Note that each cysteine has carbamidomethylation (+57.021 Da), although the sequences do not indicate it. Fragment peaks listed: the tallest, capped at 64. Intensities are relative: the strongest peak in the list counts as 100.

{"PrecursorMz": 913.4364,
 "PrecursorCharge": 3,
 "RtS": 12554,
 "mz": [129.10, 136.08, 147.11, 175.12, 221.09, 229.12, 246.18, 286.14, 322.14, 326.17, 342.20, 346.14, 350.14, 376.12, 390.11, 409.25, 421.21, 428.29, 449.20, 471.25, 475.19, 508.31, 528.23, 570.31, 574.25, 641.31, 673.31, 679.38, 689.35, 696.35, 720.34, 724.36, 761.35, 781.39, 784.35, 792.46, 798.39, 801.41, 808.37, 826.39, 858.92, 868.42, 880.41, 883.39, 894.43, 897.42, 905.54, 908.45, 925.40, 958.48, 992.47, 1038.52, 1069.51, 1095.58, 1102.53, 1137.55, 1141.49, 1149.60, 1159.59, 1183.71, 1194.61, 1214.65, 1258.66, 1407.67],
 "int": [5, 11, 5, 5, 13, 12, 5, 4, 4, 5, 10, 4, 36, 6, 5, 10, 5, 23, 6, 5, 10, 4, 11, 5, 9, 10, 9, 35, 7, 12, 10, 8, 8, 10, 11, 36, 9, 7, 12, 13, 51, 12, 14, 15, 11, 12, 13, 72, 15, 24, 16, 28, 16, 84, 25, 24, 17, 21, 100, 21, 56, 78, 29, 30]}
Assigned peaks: 1214.65: y11+, 908.45: y16++, 858.92: y15++, 792.46: y7+, 350.14: b3+, 679.38: y6+, 905.54: y8+, 221.09: b2+, 136.08: imm Y, 475.19: internal VEDM, 409.25: y3+, 376.12: internal EDM, 449.20: b4+, 421.21: a4+, 570.31: y10-H2O++, 390.11: internal CDN, 246.18: y2+, 147.11: y1+, 129.10: y1-H2O+, 286.14: internal GEV, 346.14: internal DMV, 508.31: y4+, 322.14: a3+
Call: YGEVEDMVVCDNIGDHIIGNVYVK
Match confidence: high
Mods: only the fixed ones
Formula: C119H184N30O40S2
Monoisotopic mass: 2737.2728 Da
Precursor mass error: +5.3 ppm
Share of listed intensity explained: 35%
Bond coverage: 13 of 23
Protein match: Putative U2 snRNP auxiliary factor (BN1205_060320, B9PVY0)
Location: 93-116
Stretches of unproven order: Y1-G2, E5-V8, C10-I13, G14-H16, G19-N20
Probable co-eluting peptide: SDPDLLTVQAGSLVPLAK, charge 2, m/z 912.51; its peaks: 428.29: y4+, 528.23: b5+, 641.31: b6+, 1183.71: y12+

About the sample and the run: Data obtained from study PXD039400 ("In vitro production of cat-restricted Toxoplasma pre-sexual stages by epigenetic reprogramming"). Species in the dataset: Homo sapiens and Toxoplasma gondii RH. Recorded for this sample: strain: RH AP2XII-1 mAID / AP2XI-2 mAID; material: infected human foreskin fibroblast cells; genotype: AP2XII-1 and AP2XI-2 conditional double knockdown (auxin-inducible degron); treatment: indole-3-acetic acid (AP2 depletion); time: 48 h; medium: DMEM with 10% fetal bovine serum. Proteolytic enzyme: trypsin. For these measurements the instrument was Q Exactive HF.